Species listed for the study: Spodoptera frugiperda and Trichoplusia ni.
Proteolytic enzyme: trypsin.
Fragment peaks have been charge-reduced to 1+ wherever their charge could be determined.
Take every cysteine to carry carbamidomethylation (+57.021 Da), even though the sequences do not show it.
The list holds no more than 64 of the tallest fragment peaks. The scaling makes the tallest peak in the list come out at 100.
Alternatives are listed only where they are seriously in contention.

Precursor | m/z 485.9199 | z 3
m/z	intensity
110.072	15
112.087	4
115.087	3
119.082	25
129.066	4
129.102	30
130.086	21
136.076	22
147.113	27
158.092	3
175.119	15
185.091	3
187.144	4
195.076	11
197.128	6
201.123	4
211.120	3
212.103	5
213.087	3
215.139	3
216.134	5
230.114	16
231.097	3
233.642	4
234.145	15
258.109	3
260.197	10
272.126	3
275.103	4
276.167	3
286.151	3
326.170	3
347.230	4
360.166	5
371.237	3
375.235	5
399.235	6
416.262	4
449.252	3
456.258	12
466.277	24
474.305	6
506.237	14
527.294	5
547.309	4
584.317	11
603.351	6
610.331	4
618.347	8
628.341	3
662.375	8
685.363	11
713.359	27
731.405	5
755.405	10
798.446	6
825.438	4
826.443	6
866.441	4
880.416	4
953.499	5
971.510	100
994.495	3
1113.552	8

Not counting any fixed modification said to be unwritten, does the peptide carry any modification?
None.

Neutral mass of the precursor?
1454.738 Da, the result of (m/z minus 1.00728) times 3.

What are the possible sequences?
TQLTEQHAAEISK (prob. 99%)

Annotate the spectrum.
110.072 Imm-H | 129.102 y1-H2O | 130.086 y1-NH3 | 147.113 y1 | 212.103 b2-H2O | 213.087 b2-NH3 | 216.134 y2-H2O | 230.114 b2 | 234.145 y2 | 272.126 internal AAE | 326.170 b3-NH3 | 347.230 y3 | 547.309 y5 | 618.347 y6 | 755.405 y7 | 866.441 y8-NH3 | 994.495 y9-H2O | 1113.552 y10